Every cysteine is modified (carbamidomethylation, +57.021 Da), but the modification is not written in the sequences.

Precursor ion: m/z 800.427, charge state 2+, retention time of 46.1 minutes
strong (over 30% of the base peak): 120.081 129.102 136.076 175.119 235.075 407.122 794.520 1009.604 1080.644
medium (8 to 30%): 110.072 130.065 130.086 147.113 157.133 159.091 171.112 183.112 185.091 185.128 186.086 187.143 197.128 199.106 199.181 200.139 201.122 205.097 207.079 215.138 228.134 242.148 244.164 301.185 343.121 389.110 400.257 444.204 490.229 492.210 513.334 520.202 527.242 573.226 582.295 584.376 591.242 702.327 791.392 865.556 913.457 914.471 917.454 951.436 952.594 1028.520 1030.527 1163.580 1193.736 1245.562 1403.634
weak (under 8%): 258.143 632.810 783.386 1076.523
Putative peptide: M(+15.99)SGDLAGSAPIAIVGPK, 65% or M(+15.99)SGDIAGSAPIAIVGPK, 30%
Fragment matches for the first candidate: 147.113 is y_1 | 244.164 is y_2 | 301.185 is y_3 | 400.257 is y_4 | 513.334 is y_5 | 584.376 is y_6 | 794.520 is y_8 | 865.556 is y_9 | 952.594 is y_10 | 1009.604 is y_11 | 1080.644 is y_12 | 1193.736 is y_13 | 235.075 is b_2 | 407.122 is b_4 | 520.202 is b_5 | 591.242 is b_6 | 129.102 is y_1-H2O | 130.086 is y_1-NH3 | 389.110 is b_4-H2O | 527.242 is b_6-CH4SO | 573.226 is b_6-H2O | 207.079 is a_2 | 492.210 is a_5 | 157.133 is internal LA-CO | 185.128 is internal LA | 242.148 is internal LAG

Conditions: Proteins were subjected to digestion with trypsin.